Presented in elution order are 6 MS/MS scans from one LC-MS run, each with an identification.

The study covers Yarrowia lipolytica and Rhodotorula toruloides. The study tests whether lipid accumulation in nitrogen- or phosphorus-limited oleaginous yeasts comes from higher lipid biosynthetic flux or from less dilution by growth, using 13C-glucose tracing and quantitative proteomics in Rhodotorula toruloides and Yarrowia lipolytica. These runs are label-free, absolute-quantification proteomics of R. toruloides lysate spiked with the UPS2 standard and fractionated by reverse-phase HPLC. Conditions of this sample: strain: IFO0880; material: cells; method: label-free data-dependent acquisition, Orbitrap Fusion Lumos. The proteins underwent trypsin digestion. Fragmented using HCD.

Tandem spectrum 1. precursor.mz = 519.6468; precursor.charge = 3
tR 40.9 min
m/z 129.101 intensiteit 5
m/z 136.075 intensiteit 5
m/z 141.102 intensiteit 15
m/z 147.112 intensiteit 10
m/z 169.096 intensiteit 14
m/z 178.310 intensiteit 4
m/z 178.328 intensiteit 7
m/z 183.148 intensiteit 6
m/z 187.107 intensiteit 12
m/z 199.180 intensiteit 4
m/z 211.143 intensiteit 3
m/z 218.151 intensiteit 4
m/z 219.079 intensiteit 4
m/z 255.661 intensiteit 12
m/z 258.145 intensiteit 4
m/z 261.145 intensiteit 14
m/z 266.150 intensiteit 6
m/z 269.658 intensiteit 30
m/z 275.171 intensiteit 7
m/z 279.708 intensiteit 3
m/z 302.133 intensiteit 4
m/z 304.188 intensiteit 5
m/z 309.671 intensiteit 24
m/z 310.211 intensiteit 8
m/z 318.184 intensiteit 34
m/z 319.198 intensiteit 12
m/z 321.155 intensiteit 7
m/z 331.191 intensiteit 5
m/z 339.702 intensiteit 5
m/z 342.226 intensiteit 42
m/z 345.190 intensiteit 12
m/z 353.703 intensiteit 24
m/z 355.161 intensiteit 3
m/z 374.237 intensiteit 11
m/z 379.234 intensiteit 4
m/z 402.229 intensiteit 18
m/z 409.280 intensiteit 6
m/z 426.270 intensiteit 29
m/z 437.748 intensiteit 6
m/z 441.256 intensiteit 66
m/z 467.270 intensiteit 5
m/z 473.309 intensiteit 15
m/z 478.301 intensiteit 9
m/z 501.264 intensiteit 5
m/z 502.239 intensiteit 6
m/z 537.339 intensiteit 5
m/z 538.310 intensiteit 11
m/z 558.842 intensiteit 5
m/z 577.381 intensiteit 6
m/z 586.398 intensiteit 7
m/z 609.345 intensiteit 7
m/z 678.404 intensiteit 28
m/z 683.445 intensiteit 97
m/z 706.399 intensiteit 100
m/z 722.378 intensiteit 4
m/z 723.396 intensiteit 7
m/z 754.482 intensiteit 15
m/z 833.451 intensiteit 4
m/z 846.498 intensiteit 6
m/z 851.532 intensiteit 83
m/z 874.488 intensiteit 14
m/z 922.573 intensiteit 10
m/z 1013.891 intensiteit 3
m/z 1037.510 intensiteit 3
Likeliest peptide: LRGNPPAPAPIVVQK, probability 99%
Cleavages seen: 10 of 14
Measured neutral mass: 1555.919 Da
Peak assignments: 129.101 -> y1-H2O+, 141.102 -> internal PA-CO, 147.112 -> y1+, 169.096 -> internal PA, 183.148 -> internal PI-CO, 211.143 -> internal PI, 258.145 -> y2-NH3+, 261.145 -> b5-NH3++, 266.150 -> internal PPA, 269.658 -> b5++, 275.171 -> y2+, 309.671 -> b6-NH3++, 310.211 -> internal PIV, 318.184 -> b6++, 342.226 -> y6++, 345.190 -> b7-NH3++, 353.703 -> b7++, 374.237 -> y3+, 379.234 -> internal PAPI, 402.229 -> b8++, 409.280 -> internal PIVV, 426.270 -> y8++, 437.748 -> b9++, 441.256 -> b4+, 473.309 -> y4+, 478.301 -> internal PAPIV, 537.339 -> internal PIVVQ, 538.310 -> b5+, 558.842 -> y11++, 678.404 -> a7+, 683.445 -> y6+, 706.399 -> b7+, 754.482 -> y7+, 846.498 -> a9+, 851.532 -> y8+, 874.488 -> b9+, 922.573 -> y9+

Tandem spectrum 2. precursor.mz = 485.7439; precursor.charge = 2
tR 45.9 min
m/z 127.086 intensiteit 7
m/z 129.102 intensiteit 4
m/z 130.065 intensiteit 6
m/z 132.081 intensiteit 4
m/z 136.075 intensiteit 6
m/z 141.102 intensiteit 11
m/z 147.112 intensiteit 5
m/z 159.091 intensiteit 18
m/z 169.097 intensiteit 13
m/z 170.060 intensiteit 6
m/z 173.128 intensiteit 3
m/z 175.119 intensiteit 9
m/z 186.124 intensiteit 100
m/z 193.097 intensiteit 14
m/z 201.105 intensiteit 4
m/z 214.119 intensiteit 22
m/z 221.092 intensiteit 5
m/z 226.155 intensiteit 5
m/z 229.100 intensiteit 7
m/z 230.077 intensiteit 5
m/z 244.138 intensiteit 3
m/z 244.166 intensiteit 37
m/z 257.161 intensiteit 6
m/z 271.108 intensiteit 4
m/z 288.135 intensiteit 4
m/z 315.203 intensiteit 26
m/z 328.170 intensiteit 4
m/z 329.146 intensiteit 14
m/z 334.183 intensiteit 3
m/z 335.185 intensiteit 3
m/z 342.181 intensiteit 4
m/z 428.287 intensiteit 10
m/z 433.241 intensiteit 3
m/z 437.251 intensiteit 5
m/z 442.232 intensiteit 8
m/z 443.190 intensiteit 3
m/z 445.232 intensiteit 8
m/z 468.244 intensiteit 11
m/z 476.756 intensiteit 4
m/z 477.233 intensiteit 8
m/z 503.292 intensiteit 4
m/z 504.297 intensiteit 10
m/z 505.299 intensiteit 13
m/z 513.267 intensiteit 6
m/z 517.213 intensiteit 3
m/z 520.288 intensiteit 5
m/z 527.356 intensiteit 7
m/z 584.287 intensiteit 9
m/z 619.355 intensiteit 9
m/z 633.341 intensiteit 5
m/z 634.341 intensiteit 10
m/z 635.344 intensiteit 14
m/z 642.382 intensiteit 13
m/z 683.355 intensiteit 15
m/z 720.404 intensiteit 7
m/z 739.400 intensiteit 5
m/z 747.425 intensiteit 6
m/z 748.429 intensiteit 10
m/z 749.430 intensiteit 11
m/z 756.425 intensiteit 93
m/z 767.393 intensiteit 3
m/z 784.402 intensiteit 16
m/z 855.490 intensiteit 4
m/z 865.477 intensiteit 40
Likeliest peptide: WTVM(+15.99)YVR, probability 90%
Cleavages seen: 5 of 6
Measured neutral mass: 969.473 Da
Peak assignments: 136.075 -> imm(Y), 159.091 -> imm(W), 175.119 -> y1+, 257.161 -> y2-NH3+, 288.135 -> b2+, 342.181 -> y5++, 437.251 -> y3+, 477.233 -> parent-NH3++, 520.288 -> y4-CH4SO+, 584.287 -> y4+, 619.355 -> y5-CH4SO+, 683.355 -> y5+, 720.404 -> y6-CH4SO+, 784.402 -> y6+

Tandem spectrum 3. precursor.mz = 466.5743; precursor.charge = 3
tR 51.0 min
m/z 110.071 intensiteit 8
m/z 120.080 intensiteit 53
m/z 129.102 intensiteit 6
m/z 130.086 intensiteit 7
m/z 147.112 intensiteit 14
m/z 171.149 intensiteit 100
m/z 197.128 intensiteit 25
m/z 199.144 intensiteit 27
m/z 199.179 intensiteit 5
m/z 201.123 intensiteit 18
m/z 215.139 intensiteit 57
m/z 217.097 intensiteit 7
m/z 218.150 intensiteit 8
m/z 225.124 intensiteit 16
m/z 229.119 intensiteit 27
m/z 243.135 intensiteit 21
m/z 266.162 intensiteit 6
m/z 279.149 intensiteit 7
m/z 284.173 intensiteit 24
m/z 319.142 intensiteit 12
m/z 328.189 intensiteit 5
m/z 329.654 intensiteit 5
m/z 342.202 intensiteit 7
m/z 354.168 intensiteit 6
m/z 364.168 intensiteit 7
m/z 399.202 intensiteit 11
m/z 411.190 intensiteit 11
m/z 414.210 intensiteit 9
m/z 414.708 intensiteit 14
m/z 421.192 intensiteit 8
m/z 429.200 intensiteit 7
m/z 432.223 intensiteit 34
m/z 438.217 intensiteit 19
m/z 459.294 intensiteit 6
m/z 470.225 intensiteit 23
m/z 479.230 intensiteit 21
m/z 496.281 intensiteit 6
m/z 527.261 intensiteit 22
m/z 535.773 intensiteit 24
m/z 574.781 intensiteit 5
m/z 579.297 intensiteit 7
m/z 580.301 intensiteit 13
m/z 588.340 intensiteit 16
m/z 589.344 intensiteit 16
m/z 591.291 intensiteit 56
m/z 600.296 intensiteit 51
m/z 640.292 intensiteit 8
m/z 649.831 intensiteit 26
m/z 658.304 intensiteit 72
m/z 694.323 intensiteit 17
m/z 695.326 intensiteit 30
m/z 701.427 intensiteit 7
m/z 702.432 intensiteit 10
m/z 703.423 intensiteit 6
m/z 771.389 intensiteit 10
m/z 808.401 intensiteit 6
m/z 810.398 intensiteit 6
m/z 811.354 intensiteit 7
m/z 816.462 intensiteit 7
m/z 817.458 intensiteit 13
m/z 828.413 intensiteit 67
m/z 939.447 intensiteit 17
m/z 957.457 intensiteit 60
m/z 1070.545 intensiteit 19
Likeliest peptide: VVEIEGIMQDHK, probability 99%
Cleavages seen: 11 of 11
Measured neutral mass: 1396.701 Da
Peak assignments: 110.071 -> imm(H), 129.102 -> y1-H2O+, 130.086 -> y1-NH3+, 147.112 -> y1+, 171.149 -> a2+, 199.144 -> b2+, 201.123 -> internal VE-CO, 215.139 -> internal EI-CO, 225.124 -> internal EI-H2O, 229.119 -> internal VE, 243.135 -> internal EI, 266.162 -> y2-H2O+, 284.173 -> y2+, 328.189 -> b3+, 329.654 -> y5++, 399.202 -> y3+, 414.708 -> y7++, 429.200 -> internal EIEG, 470.225 -> y8-H2O++, 479.230 -> y8++, 527.261 -> y4+, 535.773 -> y9++, 591.291 -> y10-H2O++, 600.296 -> y10++, 640.292 -> y5-H2O+, 649.831 -> y11++, 658.304 -> y5+, 771.389 -> y6+, 810.398 -> y7-H2O+, 828.413 -> y7+, 939.447 -> y8-H2O+, 957.457 -> y8+, 1070.545 -> y9+

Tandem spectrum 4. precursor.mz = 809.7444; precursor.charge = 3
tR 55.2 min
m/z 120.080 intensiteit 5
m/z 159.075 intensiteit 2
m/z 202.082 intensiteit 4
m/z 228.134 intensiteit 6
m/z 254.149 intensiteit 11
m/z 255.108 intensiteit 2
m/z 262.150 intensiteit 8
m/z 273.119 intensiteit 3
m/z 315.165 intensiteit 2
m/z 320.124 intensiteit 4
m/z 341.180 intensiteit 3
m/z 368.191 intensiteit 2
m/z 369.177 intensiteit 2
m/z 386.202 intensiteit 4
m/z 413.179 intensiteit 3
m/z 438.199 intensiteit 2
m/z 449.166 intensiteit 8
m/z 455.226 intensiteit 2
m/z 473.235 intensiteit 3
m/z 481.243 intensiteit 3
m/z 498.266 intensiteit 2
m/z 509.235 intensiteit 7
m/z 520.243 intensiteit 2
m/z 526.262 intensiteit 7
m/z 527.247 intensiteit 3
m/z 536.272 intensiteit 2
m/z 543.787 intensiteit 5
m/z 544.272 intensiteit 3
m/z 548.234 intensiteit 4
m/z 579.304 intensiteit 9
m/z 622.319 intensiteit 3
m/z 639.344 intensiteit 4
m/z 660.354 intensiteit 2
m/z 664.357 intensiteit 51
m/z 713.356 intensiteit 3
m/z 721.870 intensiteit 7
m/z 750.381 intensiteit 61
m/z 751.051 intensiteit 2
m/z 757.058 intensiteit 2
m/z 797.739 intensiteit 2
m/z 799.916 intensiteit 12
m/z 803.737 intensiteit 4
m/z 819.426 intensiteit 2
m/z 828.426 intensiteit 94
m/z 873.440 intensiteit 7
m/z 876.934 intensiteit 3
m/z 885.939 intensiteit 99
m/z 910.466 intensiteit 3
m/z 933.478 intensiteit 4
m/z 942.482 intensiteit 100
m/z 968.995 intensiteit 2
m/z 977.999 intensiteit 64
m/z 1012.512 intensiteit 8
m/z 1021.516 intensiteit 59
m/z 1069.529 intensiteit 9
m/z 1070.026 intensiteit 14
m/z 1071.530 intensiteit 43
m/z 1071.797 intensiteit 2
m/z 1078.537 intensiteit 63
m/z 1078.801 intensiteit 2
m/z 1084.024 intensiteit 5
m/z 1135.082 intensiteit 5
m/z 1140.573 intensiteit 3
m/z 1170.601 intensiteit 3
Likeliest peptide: GTINSALDGVGDGIAGRPQGTVESR, probability 99%
Cleavages seen: 15 of 24
Measured neutral mass: 2426.211 Da
Peak assignments: 159.075 -> b2+, 202.082 -> internal NS, 228.134 -> internal IN, 254.149 -> b3-H2O+, 255.108 -> internal NSA-H2O, 262.150 -> y2+, 273.119 -> internal NSA, 315.165 -> internal INS, 368.191 -> b4-H2O+, 369.177 -> b4-NH3+, 386.202 -> b4+, 455.226 -> b5-H2O+, 473.235 -> b5+, 526.262 -> b6-H2O+, 527.247 -> b6-NH3+, 543.787 -> y10++, 544.272 -> b6+, 579.304 -> y11++, 639.344 -> b7-H2O+, 664.357 -> y13++, 713.356 -> y14-NH3++, 721.870 -> y14++, 750.381 -> y15++, 757.058 -> y23+++, 799.916 -> y16++, 803.737 -> parent-H2O+++, 819.426 -> y17-H2O++, 828.426 -> y17++, 873.440 -> y8+, 876.934 -> y18-H2O++, 885.939 -> y18++, 910.466 -> b10-H2O+, 933.478 -> y19-H2O++, 942.482 -> y19++, 968.995 -> y20-H2O++, 977.999 -> y20++, 1012.512 -> y9-NH3+, 1021.516 -> y21++, 1069.529 -> y10-NH3+, 1070.026 -> y22-NH3++, 1078.537 -> y22++, 1135.082 -> y23++, 1140.573 -> y11-NH3+

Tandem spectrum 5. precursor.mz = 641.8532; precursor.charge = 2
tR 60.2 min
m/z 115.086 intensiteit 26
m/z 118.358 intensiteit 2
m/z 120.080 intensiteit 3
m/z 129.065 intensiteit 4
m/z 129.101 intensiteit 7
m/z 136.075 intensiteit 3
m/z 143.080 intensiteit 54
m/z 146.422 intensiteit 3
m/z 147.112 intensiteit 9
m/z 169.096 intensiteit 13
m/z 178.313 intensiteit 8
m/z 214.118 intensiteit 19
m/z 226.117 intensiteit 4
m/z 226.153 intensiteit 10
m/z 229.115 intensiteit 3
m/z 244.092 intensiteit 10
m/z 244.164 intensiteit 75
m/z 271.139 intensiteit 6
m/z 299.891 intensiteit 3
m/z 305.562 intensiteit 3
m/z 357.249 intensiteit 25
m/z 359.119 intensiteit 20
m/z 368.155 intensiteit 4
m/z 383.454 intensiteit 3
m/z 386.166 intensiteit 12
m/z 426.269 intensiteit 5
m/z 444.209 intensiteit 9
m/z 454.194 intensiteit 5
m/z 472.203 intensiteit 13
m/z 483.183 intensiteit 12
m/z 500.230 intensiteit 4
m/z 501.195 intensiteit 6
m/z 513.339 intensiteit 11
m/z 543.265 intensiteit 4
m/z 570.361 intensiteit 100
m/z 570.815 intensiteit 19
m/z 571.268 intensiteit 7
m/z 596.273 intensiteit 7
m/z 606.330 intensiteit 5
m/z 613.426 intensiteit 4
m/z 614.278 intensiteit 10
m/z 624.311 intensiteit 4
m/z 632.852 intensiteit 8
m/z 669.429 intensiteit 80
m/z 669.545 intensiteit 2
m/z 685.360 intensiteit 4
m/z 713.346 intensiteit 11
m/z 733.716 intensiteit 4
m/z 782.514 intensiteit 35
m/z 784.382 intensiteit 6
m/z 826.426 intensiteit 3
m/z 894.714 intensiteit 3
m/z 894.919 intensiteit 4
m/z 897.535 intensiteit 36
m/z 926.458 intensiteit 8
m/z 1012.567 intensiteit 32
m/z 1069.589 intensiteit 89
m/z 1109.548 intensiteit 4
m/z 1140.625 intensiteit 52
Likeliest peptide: AAAGDDLVGGVLPK, probability 99%
Cleavages seen: 12 of 13
Measured neutral mass: 1281.692 Da
Peak assignments: 115.086 -> a2+, 129.065 -> internal AG, 129.101 -> y1-H2O+, 143.080 -> b2+, 147.112 -> y1+, 214.118 -> b3+, 226.153 -> y2-H2O+, 244.092 -> internal AGD, 244.164 -> y2+, 271.139 -> b4+, 357.249 -> y3+, 359.119 -> internal AGDD, 368.155 -> b5-H2O+, 386.166 -> b5+, 483.183 -> b6-H2O+, 501.195 -> b6+, 513.339 -> y5+, 570.361 -> y6+, 570.815 -> y12++, 596.273 -> b7-H2O+, 606.330 -> y13++, 614.278 -> b7+, 632.852 -> parent-H2O++, 669.429 -> y7+, 713.346 -> b8+, 782.514 -> y8+, 897.535 -> y9+, 926.458 -> b11+, 1012.567 -> y10+, 1069.589 -> y11+, 1140.625 -> y12+

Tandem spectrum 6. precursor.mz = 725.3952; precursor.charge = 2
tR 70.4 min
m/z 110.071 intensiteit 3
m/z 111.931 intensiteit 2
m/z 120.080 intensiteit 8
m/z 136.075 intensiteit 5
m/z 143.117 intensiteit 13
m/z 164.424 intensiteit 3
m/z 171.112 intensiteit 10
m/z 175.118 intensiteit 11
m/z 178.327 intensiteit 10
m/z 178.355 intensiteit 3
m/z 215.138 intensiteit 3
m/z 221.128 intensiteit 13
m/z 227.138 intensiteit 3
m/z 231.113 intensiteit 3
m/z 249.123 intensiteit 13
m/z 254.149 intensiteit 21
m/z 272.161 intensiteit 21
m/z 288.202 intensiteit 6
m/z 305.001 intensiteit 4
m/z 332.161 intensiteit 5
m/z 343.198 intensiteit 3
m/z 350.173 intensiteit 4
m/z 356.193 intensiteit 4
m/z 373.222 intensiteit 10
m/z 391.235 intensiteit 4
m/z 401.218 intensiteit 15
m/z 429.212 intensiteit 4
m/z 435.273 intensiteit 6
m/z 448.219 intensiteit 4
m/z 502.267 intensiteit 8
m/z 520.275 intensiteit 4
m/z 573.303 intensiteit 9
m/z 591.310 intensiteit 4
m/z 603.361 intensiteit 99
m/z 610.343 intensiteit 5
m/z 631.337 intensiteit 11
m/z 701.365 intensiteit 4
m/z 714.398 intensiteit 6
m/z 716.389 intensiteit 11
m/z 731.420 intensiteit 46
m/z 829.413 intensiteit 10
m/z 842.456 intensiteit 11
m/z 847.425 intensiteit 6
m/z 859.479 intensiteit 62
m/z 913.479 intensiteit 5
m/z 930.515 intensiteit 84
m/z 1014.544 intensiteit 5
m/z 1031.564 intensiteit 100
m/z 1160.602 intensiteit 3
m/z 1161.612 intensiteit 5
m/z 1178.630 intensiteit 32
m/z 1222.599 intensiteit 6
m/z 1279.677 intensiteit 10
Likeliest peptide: GLTFTAQQPAFLR, probability 99%
Cleavages seen: 10 of 12
Measured neutral mass: 1448.776 Da
Peak assignments: 120.080 -> imm(F), 143.117 -> a2+, 171.112 -> b2+, 175.118 -> y1+, 215.138 -> internal LT, 221.128 -> internal TF-CO, 231.113 -> internal TF-H2O, 249.123 -> internal TF, 254.149 -> b3-H2O+, 272.161 -> b3+, 288.202 -> y2+, 332.161 -> internal TFT-H2O, 350.173 -> internal TFT, 401.218 -> b4-H2O+, 429.212 -> internal TAQQ, 435.273 -> y3+, 448.219 -> internal FTAQ, 502.267 -> b5-H2O+, 520.275 -> b5+, 573.303 -> b6-H2O+, 591.310 -> b6+, 603.361 -> y5+, 631.337 -> y11-H2O++, 701.365 -> b7-H2O+, 714.398 -> y6-NH3+, 716.389 -> parent-H2O++, 731.420 -> y6+, 829.413 -> b8-H2O+, 842.456 -> y7-NH3+, 847.425 -> b8+, 859.479 -> y7+, 913.479 -> y8-NH3+, 930.515 -> y8+, 1014.544 -> y9-NH3+, 1031.564 -> y9+, 1161.612 -> y10-NH3+, 1178.630 -> y10+, 1279.677 -> y11+